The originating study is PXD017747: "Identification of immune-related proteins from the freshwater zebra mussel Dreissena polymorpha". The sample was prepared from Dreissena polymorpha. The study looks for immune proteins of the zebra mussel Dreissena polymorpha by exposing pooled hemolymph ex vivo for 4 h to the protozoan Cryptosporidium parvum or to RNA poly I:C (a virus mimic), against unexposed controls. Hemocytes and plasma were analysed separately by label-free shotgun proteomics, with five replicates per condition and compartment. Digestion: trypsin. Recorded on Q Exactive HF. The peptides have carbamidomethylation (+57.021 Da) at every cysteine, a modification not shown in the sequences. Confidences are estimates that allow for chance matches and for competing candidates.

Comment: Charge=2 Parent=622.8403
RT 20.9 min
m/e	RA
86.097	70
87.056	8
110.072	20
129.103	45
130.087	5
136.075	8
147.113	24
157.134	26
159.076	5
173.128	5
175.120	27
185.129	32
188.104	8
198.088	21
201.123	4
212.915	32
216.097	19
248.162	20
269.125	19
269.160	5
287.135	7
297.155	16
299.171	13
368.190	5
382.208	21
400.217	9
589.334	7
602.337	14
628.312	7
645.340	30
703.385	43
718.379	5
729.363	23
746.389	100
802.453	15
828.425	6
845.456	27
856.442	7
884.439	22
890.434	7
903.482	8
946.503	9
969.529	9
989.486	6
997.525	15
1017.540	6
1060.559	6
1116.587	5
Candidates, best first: {"IANTVTGNK[Carbamyl]QR": "85%"}
Modified residues: carbamylation on K9
Molecular formula: C50H89N19O18
Intensity explained: 59%
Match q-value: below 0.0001
From protein: UTP--glucose-1-phosphate uridylyltransferase (DPMN_088447, A0A9D4QXW2)
Protein positions: 42-52
Organism: Dreissena polymorpha
Measured neutral mass: 1243.666 Da
Marked peaks: y6+ = 746.389, imm L/I = 86.097, b2+ = 185.129, y5+ = 645.340, y1+ = 175.120, y7+ = 845.456, a2+ = 157.134, y6-NH3+ = 729.363, b4-H2O+ = 382.208, NT-H2O internal = 198.088, NT internal = 216.097, ANT-H2O internal = 269.125, b3+ = 299.171, y8+ = 946.503, b4+ = 400.217, NT-CO internal = 188.104, imm N = 87.056, y5-NH3+ = 628.312, ANT internal = 287.135, y9+ = 1060.559, y7-NH3+ = 828.425, TV-CO internal = 173.128, TG internal = 159.076, TV internal = 201.123